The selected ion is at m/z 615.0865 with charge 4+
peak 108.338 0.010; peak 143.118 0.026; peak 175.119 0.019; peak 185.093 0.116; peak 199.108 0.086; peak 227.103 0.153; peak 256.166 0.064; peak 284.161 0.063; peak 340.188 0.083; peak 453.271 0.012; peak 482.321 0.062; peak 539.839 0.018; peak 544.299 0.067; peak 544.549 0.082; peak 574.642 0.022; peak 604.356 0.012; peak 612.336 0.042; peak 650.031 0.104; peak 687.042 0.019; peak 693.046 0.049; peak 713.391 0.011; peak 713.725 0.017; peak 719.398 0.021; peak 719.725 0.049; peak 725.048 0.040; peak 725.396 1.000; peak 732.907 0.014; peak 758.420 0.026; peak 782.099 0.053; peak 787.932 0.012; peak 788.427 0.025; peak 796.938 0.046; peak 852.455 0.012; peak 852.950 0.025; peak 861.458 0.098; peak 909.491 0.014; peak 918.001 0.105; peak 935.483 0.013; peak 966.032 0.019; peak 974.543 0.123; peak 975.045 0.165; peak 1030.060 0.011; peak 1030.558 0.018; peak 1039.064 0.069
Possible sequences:
1) [Acetyl]-AAVPELLEQQEEDRSK[iTRAQ8plex]LR, very strong
Molecular formula: C98[13C]7H177N30[15N]O36; Monoisotopic mass: 2456.3178 Da; Mass error: -0.4 ppm; Bond coverage: 13 of 17; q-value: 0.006; Residues the ladder does not order: Q10-E11, R14-L17
What each peak is:
peak 108.338 0.010 = none; peak 143.118 0.026 = none; peak 175.119 0.019 = y1; peak 185.093 0.116 = b2; peak 199.108 0.086 = PE-CO internal; peak 227.103 0.153 = PE internal; peak 256.166 0.064 = a3; peak 284.161 0.063 = b3; peak 340.188 0.083 = PEL internal; peak 453.271 0.012 = PELL internal; peak 482.321 0.062 = y5²⁺; peak 539.839 0.018 = y6²⁺; peak 544.299 0.067 = y15⁴⁺; peak 544.549 0.082 = y15⁴⁺+i; peak 574.642 0.022 = y11³⁺; peak 604.356 0.012 = y7²⁺; peak 612.336 0.042 = y12³⁺; peak 650.031 0.104 = y13³⁺; peak 687.042 0.019 = none; peak 693.046 0.049 = y14³⁺; peak 713.391 0.011 = none; peak 713.725 0.017 = none; peak 719.398 0.021 = none; peak 719.725 0.049 = none; peak 725.048 0.040 = none; peak 725.396 1.000 = y15³⁺; peak 732.907 0.014 = y9²⁺; peak 758.420 0.026 = y16³⁺; peak 782.099 0.053 = y17³⁺; peak 787.932 0.012 = y10-H2O²⁺; peak 788.427 0.025 = y10-NH3²⁺; peak 796.938 0.046 = y10²⁺; peak 852.455 0.012 = y11-H2O²⁺; peak 852.950 0.025 = y11-NH3²⁺; peak 861.458 0.098 = y11²⁺; peak 909.491 0.014 = y12-NH3²⁺; peak 918.001 0.105 = y12²⁺; peak 935.483 0.013 = none; peak 966.032 0.019 = y13-NH3²⁺; peak 974.543 0.123 = y13²⁺; peak 975.045 0.165 = y13²⁺+i; peak 1030.060 0.011 = y14-H2O²⁺; peak 1030.558 0.018 = y14-NH3²⁺; peak 1039.064 0.069 = y14²⁺

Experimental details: The biological material was derived from Rattus rattus. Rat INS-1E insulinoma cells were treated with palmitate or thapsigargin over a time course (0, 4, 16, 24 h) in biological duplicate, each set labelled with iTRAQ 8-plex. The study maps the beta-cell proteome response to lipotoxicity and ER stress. Proteolysis: trypsin. Fragmentation: HCD; instrument: LTQ Orbitrap Velos.